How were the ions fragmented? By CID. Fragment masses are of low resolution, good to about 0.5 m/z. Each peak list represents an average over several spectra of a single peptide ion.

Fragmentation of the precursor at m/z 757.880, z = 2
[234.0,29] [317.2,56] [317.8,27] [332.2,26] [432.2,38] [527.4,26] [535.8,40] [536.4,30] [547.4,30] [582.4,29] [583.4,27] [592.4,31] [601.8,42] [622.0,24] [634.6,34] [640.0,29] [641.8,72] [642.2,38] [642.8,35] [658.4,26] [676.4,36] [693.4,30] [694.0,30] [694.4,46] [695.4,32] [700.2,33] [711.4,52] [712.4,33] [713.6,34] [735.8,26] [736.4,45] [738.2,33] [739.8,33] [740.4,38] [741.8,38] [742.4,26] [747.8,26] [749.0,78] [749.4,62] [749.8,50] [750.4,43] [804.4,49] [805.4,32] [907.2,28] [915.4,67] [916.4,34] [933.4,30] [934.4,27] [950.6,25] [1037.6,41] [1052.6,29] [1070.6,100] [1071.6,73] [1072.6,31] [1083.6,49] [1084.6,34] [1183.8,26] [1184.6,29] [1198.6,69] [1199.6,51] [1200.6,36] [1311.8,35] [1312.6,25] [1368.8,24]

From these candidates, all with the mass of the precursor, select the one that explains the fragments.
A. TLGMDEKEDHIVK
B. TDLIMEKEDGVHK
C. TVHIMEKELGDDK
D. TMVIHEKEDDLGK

(D)

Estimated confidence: secure, 99%
Identified fragments:
317.2,y3
432.2,y4
547.4,y5
676.4,y6
804.4,y7
933.4,y8
1070.6,y9
535.8,y9^2
1183.8,y10
592.4,y10^2
641.8,y11^2
332.2,b3
582.4,b5
711.4,b6
1083.6,b9
1198.6,b10
1311.8,b11
1368.8,b12
658.4,y6-H2O
1052.6,y9-H2O
693.4,b6-H2O
950.6,b8-H2O
749.0,p-H2O^2
805.4,y7 M+1
1071.6,y9 M+1
1084.6,b9 M+1
1199.6,b10 M+1